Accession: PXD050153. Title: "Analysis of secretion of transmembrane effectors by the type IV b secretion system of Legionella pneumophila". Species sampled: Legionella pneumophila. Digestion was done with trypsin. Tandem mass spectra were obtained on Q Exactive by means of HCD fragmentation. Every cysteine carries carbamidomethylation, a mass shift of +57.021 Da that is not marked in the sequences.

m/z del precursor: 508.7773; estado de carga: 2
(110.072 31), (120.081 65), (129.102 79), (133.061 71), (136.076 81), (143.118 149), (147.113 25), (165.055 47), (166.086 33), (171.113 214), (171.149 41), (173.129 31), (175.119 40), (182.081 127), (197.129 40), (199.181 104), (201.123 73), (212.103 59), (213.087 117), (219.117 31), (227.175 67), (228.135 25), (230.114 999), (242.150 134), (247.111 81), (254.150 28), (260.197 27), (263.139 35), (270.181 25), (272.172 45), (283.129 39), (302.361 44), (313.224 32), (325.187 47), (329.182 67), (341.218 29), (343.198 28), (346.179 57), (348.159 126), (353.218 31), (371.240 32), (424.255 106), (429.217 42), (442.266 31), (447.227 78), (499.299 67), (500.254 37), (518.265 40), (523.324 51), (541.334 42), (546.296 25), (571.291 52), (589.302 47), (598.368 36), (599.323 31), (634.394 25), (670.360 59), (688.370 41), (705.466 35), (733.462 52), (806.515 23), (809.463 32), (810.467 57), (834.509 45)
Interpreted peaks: 133.06 is y1+ | 230.11 is y2+ | 329.18 is y3+ | 171.11 is b2+ | 242.15 is b3+ | 341.22 is b4+ | 442.27 is b5+ | 541.33 is b6+ | 688.37 is b7+ | 212.10 is y2-H2O+ | 213.09 is y2-NH3+ | 424.26 is b5-H2O+ | 523.32 is b6-H2O+ | 670.36 is b7-H2O+ | 143.12 is a2+ | 313.22 is a4+ | 173.13 is int VT-CO | 197.13 is int VP | 201.12 is int VT | 219.12 is int VM[+15.9949]-CO | 247.11 is int VM[+15.9949] | 343.20 is int AAVT | 346.18 is int VM[+15.9949]V | 348.16 is int TVM[+15.9949] | 447.23 is int VTVM[+15.9949]
Suggested sequence: VAAVTVM[+15.9949]VPN (99%)
Mods: oxidation on M7 | Chemical formula: C44H77N11O14S | Calculated monoisotopic mass: 1015.5372 Da | Mass error: +2.8 ppm | Explained intensity: 61% | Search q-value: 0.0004 | Peptide ends: one end was not made by the enzyme